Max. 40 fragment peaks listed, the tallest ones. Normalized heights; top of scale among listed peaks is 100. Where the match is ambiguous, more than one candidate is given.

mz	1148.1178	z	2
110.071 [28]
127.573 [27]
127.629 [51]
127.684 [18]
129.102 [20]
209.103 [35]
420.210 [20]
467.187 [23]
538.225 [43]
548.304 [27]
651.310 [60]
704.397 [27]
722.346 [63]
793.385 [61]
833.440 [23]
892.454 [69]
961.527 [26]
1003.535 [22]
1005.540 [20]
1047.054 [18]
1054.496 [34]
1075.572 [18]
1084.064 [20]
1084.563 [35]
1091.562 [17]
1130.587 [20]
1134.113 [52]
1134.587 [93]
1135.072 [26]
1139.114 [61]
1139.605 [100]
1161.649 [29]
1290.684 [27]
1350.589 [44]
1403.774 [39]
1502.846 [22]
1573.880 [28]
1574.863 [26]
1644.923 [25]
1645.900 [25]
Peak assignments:
m/z 110.071: imm. H
m/z 129.102: y1-18
m/z 209.103: b2
m/z 420.210: y4
m/z 467.187: b4
m/z 538.225: b5
m/z 548.304: y5
m/z 651.310: b6
m/z 704.397: y7
m/z 722.346: b7
m/z 793.385: b8
m/z 833.440: y8
m/z 892.454: b9
m/z 961.527: y9
m/z 1005.540: b10
m/z 1134.587: b11
m/z 1139.114: prec-18^2
m/z 1139.605: prec-17^2
m/z 1161.649: y11
m/z 1290.684: y12
m/z 1403.774: y13
m/z 1502.846: y14
m/z 1573.880: y15
m/z 1644.923: y16
Best candidate: HAEEALAAVLESIKEGVKESGK
P(correct): 0.99
Modifications: none; Molecular formula: C99H167N27O35; Share of listed intensity explained: 68%; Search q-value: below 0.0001; Neutral mass: 2294.221 Da; Residues the ladder does not order: H1-A2, S12-I13, G16-V17, E19-K22

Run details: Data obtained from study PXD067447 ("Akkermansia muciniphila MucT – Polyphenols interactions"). Derived from Akkermansia muciniphila ATCC BAA-835. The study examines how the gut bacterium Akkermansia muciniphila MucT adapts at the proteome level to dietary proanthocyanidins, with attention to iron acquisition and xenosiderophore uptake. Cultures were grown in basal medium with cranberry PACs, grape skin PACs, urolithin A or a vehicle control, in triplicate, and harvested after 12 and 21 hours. The sample: strain: MucT (ATCC BAA-835); material: cells; medium: basal medium; treatment: vehicle control; time: 21 h. The sample was digested using trypsin. Spectra were acquired by HCD fragmentation; the instrument was Orbitrap Exploris 480.